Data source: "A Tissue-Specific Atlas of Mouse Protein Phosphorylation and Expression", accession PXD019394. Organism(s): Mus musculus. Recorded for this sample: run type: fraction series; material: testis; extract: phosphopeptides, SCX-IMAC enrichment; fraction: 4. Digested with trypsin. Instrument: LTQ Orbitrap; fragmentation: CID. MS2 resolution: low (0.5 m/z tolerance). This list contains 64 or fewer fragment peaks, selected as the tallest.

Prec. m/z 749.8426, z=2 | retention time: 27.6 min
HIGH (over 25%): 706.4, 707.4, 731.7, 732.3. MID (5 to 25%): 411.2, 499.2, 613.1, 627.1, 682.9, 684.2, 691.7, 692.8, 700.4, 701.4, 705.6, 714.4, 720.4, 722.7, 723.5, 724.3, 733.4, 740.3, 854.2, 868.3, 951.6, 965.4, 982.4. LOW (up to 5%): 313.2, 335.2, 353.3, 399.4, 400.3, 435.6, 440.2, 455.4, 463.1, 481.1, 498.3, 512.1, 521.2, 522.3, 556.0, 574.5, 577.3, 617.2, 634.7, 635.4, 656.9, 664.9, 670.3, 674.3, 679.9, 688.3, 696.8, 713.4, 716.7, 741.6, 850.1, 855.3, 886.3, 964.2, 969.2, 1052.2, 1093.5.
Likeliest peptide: EGTTQQLQTTS[Phospho]PK - highly likely
Formula: C58H100N17O27P; Mass error: -0.4 ppm; Bonds covered: 5 of 12; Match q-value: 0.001; Protein match: RNA-binding protein 26 (Rbm26, Q6NZN0); Position in protein: 611-623; Neutral mass: 1497.671 Da; Order not fixed by the main ion series: E1-Q5, L7-Q8, S11-K13
Matched peaks: 613.1 = y5, 854.2 = y7, 740.3 = b7-H2O, 965.4 = y8-NH3, 627.1 = b6-H2O, 499.2 = b5-H2O, 411.2 = y3, 982.4 = y8, 868.3 = b8-H2O, 1093.5 = y9-NH3, 855.3 = y7 isotope, 313.2 = y3-H3PO4, 886.3 = b8, 512.1 = y4